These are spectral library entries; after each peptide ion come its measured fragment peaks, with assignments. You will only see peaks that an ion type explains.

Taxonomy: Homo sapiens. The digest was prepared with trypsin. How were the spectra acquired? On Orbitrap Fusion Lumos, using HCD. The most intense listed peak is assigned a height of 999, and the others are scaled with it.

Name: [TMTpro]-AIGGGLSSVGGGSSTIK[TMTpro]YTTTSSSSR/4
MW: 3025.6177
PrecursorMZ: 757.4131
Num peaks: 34
262.150 38 y2+
305.214 30 intact tag
376.251 90 b1+
489.335 113 b2+
523.246 41 y5+
546.357 67 b3+
603.378 92 b4+
624.293 58 y6+
660.399 999 b5+
711.381 112 y10++
725.341 85 y7+
745.488 57 a6+
767.922 64 y11++
773.483 237 b6+
818.447 56 y12++
826.389 115 y8+
842.505 69 b7-H2O+
860.515 101 b7+
861.962 73 y13++
905.478 47 y14++
929.537 313 b8-H2O+
933.989 81 y15++
947.548 94 b8+
962.500 211 y16++
963.001 291 y16++ iso1
982.005 62 y17-H2O++
989.452 138 y9+
991.010 913 y17++
1040.545 110 y18++
1046.615 30 b9+
1084.062 59 y19++
1127.576 34 y20++
1128.078 63 y20++ iso1
1421.754 22 y10+
ID confidence: 0.99

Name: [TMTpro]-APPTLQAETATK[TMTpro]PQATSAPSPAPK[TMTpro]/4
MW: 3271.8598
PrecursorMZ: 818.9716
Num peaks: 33
141.102 75 int(AP-CO)
169.097 53 int(AP)
226.118 87 int(PQ)
242.150 53 int(LQ)
274.690 341 y2++
297.155 62 int(PQA)
305.214 110 intact tag
348.257 46 a1+
353.182 76 int(APSP)
358.735 162 y4++
376.252 473 b1+
398.203 50 int(PQAT)
402.251 50 y5++
450.777 101 y6++
451.320 140 y1+
516.347 100 int(TK[TMTpro]-H2O)
534.358 62 int(TK[TMTpro])
537.303 56 int(PPTLQ)
548.373 999 y2+
619.410 98 y3+
653.394 113 b4-H2O+
671.405 225 b4+
706.443 41 int(TATK[TMTpro])
716.463 417 y4+
784.489 192 b5+
803.495 90 y5+
900.545 506 y6+
909.535 356 b12++
912.548 101 b6+
983.586 43 b7+
1142.645 44 y9-NH3+
1187.171 51 b18++
1455.813 73 y12+
ID confidence: 0.99

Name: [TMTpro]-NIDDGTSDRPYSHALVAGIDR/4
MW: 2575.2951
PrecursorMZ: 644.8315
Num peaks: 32
110.071 604 imm. H
175.119 255 y1+
273.119 66 y2-NH3+
419.258 168 b1+
460.251 221 y4+
514.262 35 y5-NH3+
531.288 556 y5+
532.342 86 b2+
588.282 213 b13+++
611.961 151 b14+++
630.357 539 y6+
639.816 51 b9++
647.369 118 b3+
649.656 32 b15+++
727.896 39 y13++
743.440 452 y7+
762.396 133 b4+
769.874 126 b11++
804.385 368 b12-H2O++
813.390 999 b12++
814.478 254 y8+
819.417 59 b5+
828.926 40 y15++
881.919 106 b13++
907.960 59 y17++
908.461 88 y17++ iso1
917.438 64 b14++
965.473 46 y18++
965.975 69 y18++ iso1
1022.986 48 y19++
1023.488 71 y19++ iso1
1122.521 40 b8+
ID confidence: 0.99